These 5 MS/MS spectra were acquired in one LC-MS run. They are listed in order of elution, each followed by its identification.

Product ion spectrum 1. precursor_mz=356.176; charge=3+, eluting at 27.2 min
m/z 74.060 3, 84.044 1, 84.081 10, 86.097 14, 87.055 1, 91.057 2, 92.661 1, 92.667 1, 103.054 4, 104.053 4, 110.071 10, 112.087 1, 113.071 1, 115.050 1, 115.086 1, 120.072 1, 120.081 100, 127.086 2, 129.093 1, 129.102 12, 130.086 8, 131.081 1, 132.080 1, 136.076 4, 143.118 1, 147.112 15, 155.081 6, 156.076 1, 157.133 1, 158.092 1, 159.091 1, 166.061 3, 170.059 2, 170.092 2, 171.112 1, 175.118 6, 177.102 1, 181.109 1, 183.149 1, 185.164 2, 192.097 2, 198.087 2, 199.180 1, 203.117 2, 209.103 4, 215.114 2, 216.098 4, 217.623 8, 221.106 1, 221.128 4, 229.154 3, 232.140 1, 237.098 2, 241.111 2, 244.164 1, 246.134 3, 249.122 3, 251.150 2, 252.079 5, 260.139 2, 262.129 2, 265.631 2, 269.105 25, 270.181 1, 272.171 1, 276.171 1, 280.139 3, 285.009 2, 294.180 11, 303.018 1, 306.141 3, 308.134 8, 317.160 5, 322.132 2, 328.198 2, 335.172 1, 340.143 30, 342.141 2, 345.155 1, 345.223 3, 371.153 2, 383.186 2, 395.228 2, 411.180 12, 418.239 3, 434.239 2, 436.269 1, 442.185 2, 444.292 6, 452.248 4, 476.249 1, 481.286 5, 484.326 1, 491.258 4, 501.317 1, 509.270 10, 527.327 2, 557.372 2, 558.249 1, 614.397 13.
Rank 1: MHAAFGGTFK
Confidence in the match: 99%
Monoisotopic mass: 1065.5066 Da; Explained intensity: 67%; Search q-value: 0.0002; Organism: Homo sapiens; Residues whose order the peaks leave open: M1-H2
Peak labels: 74.060 y1^2+, 84.081 immonium K-NH3, 87.055 internal GG-CO, 104.053 immonium M, 110.071 immonium H, 115.050 internal GG, 120.081 immonium F, 129.102 y1-H2O, 130.086 y1-NH3, 147.112 y1, 181.109 internal HA-CO, 198.087 internal GGT-H2O, 209.103 internal HA, 216.098 internal GGT, 217.623 y4-H2O^2+, 221.128 internal TF-CO, 241.111 a2, 246.134 y5-H2O^2+, 249.122 internal TF, 269.105 b2, 276.171 y2-H2O, 280.139 internal HAA, 294.180 y2, 306.141 internal GTF, 308.134 b6^2+, 322.132 b3-H2O, 340.143 b3, 383.186 a4, 395.228 y3, 411.180 b4, 434.239 y4-H2O, 452.248 y4, 491.258 y5-H2O, 509.270 y5, 558.249 b5

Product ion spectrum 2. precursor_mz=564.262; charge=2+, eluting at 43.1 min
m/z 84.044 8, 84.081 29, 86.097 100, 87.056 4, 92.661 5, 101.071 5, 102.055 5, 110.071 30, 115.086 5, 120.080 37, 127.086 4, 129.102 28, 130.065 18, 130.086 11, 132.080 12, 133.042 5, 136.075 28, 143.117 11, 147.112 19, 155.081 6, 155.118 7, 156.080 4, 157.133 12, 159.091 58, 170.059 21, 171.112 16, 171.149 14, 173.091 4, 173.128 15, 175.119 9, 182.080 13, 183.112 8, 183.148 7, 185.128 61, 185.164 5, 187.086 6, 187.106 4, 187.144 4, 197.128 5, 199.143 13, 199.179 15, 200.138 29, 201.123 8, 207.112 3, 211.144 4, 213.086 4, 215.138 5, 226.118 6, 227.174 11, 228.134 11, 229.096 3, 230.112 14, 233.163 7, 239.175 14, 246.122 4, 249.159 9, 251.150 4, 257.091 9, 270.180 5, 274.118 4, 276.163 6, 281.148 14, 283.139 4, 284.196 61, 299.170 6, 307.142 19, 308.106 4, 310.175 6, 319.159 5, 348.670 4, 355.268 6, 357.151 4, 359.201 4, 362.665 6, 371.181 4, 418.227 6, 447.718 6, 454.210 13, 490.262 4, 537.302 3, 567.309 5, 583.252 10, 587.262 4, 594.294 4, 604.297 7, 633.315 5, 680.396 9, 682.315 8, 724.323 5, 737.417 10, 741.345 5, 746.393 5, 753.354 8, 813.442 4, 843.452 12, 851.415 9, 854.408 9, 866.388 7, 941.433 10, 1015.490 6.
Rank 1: WSTAVEFC[+57.0215]K
Confidence in the match: 99%
Monoisotopic mass: 1126.5117 Da; Explained intensity: 25%; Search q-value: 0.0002; Organism: Homo sapiens; Residues whose order the peaks leave open: none
Peak labels: 84.044 immonium E-H2O, 84.081 immonium K-NH3, 102.055 immonium E, 120.080 immonium F, 129.102 y1-H2O, 130.086 y1-NH3, 133.042 immonium C(cam), 147.112 y1, 159.091 immonium W, 246.122 a2, 274.118 b2, 307.142 y2, 357.151 b3-H2O, 454.210 y3, 583.252 y4, 682.315 y5, 753.354 y6, 854.408 y7, 941.433 y8

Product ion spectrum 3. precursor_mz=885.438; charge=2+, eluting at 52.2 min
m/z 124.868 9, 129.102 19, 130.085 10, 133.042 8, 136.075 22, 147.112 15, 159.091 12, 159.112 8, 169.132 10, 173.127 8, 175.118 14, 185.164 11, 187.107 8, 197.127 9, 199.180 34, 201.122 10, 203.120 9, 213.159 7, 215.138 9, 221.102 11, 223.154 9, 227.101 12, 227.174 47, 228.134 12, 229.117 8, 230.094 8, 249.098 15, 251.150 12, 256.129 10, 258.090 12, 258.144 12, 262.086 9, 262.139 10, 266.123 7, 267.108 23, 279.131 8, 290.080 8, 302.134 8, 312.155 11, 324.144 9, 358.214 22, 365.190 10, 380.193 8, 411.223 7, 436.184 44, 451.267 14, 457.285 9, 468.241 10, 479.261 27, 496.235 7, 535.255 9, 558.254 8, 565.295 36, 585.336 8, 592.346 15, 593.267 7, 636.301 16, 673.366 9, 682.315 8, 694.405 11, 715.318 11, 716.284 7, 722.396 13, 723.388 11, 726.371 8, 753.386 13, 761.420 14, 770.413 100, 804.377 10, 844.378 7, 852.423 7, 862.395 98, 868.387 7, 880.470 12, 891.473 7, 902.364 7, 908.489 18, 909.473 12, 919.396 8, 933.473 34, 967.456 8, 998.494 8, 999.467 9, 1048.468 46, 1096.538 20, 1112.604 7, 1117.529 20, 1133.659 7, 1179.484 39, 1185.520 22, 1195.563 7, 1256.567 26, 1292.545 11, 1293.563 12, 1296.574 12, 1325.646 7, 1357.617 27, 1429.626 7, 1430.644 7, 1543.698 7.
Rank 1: LIMVQHWPETVC[+57.0215]EK
Confidence in the match: 99%
Monoisotopic mass: 1768.8640 Da; Explained intensity: 37%; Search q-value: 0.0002; Organism: Homo sapiens; Residues whose order the peaks leave open: P8-E9, C12-E13
Peak labels: 129.102 y1-H2O, 130.085 y1-NH3, 133.042 immonium C(cam), 147.112 y1, 159.091 immonium W, 199.180 a2, 227.174 b2, 258.144 y2-H2O, 358.214 b3, 365.190 internal VQH, 436.184 y3, 457.285 b4, 496.235 internal MVQH, 535.255 y4, 585.336 b5, 593.267 y9^2+, 636.301 y5, 694.405 a6, 716.284 internal PETVC[+57.0215]E, 722.396 b6, 844.378 y7-H2O, 862.395 y7, 908.489 b7, 1048.468 y8, 1117.529 b9-NH3, 1185.520 y9, 1296.574 y10-NH3, 1543.698 y12

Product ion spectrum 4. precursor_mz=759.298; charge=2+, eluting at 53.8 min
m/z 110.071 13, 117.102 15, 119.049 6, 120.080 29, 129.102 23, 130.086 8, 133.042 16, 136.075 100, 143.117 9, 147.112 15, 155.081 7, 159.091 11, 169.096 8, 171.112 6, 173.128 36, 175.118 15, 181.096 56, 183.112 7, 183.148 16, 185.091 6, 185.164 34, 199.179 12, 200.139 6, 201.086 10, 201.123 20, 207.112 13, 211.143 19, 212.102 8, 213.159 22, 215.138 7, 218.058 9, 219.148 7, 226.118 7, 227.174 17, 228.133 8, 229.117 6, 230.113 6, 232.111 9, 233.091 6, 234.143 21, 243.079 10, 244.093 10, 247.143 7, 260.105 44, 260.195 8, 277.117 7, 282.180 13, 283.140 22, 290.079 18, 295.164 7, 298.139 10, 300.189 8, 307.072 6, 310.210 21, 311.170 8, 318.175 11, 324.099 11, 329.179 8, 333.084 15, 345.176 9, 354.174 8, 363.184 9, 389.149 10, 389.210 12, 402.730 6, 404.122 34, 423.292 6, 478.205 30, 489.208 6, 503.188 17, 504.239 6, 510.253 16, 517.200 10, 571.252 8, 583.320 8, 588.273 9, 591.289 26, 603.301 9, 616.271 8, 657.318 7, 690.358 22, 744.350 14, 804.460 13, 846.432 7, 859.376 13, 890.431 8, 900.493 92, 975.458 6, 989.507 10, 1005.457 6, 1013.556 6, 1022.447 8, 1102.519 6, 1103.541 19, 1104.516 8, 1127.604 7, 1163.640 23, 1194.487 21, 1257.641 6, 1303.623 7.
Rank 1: YC[+57.0215]GDYDSFFESK
Confidence in the match: 99%
Monoisotopic mass: 1516.5817 Da; Explained intensity: 22%; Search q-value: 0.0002; Organism: Homo sapiens; Residues whose order the peaks leave open: Y1-C2, G3-D4
Peak labels: 120.080 immonium F, 129.102 y1-H2O, 130.086 y1-NH3, 133.042 immonium C(cam), 136.075 immonium Y, 147.112 y1, 234.143 y2, 324.099 b2, 345.176 y3-H2O, 363.184 y3, 510.253 y4, 657.318 y5, 744.350 y6, 859.376 y7, 1022.447 y8, 1194.487 y10

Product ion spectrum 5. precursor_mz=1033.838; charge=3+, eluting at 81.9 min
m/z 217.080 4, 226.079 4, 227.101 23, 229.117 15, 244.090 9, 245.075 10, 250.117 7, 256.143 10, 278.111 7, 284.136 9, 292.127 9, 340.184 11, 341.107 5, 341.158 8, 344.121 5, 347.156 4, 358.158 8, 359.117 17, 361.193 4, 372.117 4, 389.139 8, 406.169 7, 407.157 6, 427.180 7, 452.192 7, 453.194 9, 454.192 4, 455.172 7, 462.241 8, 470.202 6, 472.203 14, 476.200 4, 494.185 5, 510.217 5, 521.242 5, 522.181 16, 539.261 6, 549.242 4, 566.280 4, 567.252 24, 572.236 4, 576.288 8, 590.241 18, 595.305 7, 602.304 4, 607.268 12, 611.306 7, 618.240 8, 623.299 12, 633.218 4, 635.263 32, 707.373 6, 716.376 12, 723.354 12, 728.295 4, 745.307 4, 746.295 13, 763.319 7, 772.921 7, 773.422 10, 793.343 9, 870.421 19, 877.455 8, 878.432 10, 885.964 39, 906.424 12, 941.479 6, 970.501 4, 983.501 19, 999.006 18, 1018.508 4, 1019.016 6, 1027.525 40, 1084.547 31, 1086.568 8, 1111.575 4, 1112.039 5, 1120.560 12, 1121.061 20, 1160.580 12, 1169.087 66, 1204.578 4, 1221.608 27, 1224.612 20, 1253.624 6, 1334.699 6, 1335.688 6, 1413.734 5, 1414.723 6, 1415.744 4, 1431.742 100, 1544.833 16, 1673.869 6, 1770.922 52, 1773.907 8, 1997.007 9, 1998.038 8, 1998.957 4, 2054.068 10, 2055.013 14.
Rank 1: LDENYQPWGPEPELPLHTLFFNTWR
Confidence in the match: 99%
Monoisotopic mass: 3098.4927 Da; Explained intensity: 82%; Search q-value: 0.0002; Organism: Homo sapiens; Residues whose order the peaks leave open: L1-D2, P10-E11, W24-R25
Peak labels: 217.080 internal DE-CO, 226.079 internal EN-H2O, 227.101 internal PE, 229.117 b2, 244.090 internal EN, 245.075 internal DE, 250.117 internal NY-CO, 256.143 internal PW-CO, 278.111 internal NY, 284.136 internal PW, 292.127 internal YQ, 340.184 internal PEL, 341.107 internal DEN-H2O, 341.158 internal PWG, 358.158 b3, 359.117 internal DEN, 361.193 y2, 406.169 internal NYQ, 453.194 internal PEPE, 454.192 b4-H2O, 455.172 b4-NH3, 462.241 y3, 470.202 internal WGPE, 472.203 b4, 522.181 internal DENY, 549.242 internal FNTW, 566.280 internal PEPEL, 567.252 internal PWGPE, 576.288 y4, 602.304 y9-H2O^2+, 607.268 a5, 611.306 y9^2+, 618.240 b5-NH3, 635.263 b5, 707.373 y11-H2O^2+, 716.376 y11^2+, 723.354 y5, 745.307 b6-H2O, 746.295 b6-NH3, 763.319 b6, 772.921 y12^2+, 773.422 y12^2+ isotope, 870.421 y6, 877.455 y14-NH3^2+, 885.964 y14^2+, 941.479 y15-H2O^2+, 983.501 y7, 999.006 y16^2+, 1018.508 y17-H2O^2+, 1019.016 y17-NH3^2+, 1027.525 y17^2+, 1084.547 y8, 1112.039 y18-NH3^2+, 1120.560 y18^2+, 1121.061 y18^2+ isotope, 1160.580 y19-NH3^2+, 1169.087 y19^2+, 1204.578 y9-NH3, 1221.608 y9, 1224.612 y20-NH3^2+, 1334.699 y10, 1413.734 y11-H2O, 1414.723 y11-NH3, 1431.742 y11, 1544.833 y12, 1673.869 y13, 1770.922 y14, 1997.007 y16

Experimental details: The sample was prepared from Homo sapiens. Conditions of this sample: material: saliva. Protease: trypsin. Instrument = Q Exactive; fragmentation = HCD.